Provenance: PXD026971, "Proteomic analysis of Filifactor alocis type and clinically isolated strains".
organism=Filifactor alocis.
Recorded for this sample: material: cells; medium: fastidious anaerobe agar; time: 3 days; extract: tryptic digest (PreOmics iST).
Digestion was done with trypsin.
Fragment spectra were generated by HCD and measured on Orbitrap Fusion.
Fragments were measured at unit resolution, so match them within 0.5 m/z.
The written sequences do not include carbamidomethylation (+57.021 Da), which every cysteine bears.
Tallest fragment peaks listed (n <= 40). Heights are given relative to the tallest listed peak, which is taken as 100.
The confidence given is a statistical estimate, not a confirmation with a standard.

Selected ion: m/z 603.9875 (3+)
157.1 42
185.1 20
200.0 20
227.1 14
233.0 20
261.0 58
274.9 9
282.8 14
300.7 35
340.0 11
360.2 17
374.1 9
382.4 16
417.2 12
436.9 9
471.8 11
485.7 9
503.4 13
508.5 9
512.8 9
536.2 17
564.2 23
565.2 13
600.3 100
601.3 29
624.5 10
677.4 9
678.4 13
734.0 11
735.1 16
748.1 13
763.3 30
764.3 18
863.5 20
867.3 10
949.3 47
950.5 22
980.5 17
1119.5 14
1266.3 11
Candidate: AIPYVFGIGEYPEINK [firm]
Mods: none
Calculated mass: 1808.9349 Da
Error: +3.2 ppm
Intensity explained: 58%
Bond coverage: 8 of 15
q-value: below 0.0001
Protein match: DUF1836 domain-containing protein (HMPREF0389_01476, D6GTN8)
Position in protein: 122-137
Protein's organism: Filifactor alocis
Neutral mass: 1808.941 Da
Residues whose order the peaks leave open: A1-I2, P3-F6, G7-I8, G9-E10, N15-K16
Ions assigned: 157.1: a2, 185.1: b2, 261.0: y2, 300.7: y5(2+), 374.1: y3, 382.4: y6(2+), 417.2: a4, 503.4: y4, 600.3: y5, 601.3: y5 M+1, 763.3: y6, 764.3: y6 M+1, 949.3: y8, 950.5: y8 M+1, 1119.5: y10